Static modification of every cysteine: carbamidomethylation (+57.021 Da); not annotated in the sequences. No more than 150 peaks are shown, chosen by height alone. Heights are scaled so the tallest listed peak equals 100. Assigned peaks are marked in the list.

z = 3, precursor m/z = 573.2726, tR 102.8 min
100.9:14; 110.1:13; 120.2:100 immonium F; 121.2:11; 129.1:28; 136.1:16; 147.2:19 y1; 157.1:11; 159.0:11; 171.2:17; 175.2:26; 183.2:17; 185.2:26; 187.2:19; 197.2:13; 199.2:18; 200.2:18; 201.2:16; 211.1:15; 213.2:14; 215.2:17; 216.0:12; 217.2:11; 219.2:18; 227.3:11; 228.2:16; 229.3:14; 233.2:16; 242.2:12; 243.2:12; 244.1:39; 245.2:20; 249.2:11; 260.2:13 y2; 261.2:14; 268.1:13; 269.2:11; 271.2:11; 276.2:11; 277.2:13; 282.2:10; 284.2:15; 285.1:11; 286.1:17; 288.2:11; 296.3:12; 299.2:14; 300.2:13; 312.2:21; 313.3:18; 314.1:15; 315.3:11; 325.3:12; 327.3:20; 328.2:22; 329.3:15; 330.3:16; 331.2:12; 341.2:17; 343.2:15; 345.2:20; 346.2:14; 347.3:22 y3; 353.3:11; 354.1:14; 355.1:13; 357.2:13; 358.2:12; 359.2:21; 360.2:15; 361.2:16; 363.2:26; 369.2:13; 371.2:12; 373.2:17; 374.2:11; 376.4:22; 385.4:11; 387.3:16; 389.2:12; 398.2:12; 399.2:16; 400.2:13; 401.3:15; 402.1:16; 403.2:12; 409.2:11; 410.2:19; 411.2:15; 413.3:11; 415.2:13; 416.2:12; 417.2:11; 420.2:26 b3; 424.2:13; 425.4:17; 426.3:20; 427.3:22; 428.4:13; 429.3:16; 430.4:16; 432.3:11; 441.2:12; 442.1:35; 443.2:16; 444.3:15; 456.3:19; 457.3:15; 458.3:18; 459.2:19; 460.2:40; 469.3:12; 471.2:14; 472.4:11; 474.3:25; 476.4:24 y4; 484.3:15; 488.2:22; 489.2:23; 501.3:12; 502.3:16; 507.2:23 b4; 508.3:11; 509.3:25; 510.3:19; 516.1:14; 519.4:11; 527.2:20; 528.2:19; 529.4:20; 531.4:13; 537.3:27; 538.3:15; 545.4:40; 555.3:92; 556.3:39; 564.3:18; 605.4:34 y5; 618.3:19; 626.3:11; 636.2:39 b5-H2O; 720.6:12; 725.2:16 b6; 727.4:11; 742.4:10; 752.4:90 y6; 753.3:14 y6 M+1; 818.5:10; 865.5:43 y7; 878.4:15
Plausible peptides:
1. [Acetyl]-M[Oxidation]TESFAQLFEESLK - almost certain, 99%
Elemental formula: C76H116N16O27S
Calculated mass: 1716.7917 Da
Precursor mass error: +2.5 ppm
Share of listed intensity explained: 17%
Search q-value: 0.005
Precursor neutral mass: 1716.796 Da
Order not fixed by the main ion series: M1-E3, F5-A6

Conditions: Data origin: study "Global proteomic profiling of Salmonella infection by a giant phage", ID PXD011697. The biological material was derived from Salmonella phage SPN3US. Sample details: material: cells; medium: M9CA medium with glucose. Digestion enzyme: trypsin. Instrument = Orbitrap Fusion Lumos. Expect fragment mass errors of up to 0.5 m/z.